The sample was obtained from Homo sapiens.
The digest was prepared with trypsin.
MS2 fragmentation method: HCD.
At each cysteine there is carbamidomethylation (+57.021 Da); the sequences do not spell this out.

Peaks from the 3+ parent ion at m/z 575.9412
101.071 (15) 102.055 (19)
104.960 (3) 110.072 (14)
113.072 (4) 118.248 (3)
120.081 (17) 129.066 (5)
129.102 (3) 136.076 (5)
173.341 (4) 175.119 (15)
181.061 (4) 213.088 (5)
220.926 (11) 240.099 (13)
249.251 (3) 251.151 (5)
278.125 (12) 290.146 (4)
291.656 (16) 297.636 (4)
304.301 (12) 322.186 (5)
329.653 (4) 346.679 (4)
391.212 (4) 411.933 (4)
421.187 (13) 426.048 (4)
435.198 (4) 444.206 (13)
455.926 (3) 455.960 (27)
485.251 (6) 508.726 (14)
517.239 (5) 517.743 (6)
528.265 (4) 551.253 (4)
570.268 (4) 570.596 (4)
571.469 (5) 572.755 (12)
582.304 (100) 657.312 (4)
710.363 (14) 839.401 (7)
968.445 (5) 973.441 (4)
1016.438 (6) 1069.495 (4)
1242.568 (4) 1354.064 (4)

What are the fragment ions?
175.12	y_1 +R
322.19	y_2 +F
485.25	y_3 +Y
582.30	y_4 +P
291.66	y_4^2+
710.36	y_5 +Q
839.40	y_6 +E
968.45	y_7 +E
1069.50	y_8 +T
278.13	b_2 +[Carbamyl]-PH
391.21	b_3 +L
528.27	b_4 +H
657.31	b_5 +E
444.21	b_7^2+ +TE
1016.44	b_8 +E
508.73	b_8^2+
572.76	b_9^2+ +Q
435.20	b_7-H2O^2+
113.07	a_1
570.27	prec-NH3^3+
251.15	int(HL)
101.07	imm Q
102.06	imm E
110.07	imm H
120.08	imm F
136.08	imm Y

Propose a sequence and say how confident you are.
1. [Carbamyl]-PHLHETEEQPYFR | 99%